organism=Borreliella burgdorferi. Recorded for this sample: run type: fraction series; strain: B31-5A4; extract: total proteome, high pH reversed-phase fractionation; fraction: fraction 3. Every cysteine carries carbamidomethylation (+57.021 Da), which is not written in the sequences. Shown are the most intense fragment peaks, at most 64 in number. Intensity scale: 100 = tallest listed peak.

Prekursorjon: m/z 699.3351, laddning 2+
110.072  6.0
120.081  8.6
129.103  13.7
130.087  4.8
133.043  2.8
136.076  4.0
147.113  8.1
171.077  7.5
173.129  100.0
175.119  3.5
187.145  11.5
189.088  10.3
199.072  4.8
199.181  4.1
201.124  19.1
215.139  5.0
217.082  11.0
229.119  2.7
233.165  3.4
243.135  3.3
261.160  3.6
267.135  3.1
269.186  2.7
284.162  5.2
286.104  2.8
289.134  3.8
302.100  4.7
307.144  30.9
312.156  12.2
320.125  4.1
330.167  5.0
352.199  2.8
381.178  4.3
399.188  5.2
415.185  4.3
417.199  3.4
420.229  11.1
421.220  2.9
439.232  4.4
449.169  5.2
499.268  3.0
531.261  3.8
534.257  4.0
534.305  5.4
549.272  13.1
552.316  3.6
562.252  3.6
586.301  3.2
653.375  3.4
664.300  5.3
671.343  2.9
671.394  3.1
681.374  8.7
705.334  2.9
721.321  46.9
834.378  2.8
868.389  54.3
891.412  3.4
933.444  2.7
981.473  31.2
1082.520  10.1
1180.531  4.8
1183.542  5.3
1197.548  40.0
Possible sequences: unidentified
Observed mass: 1396.656 Da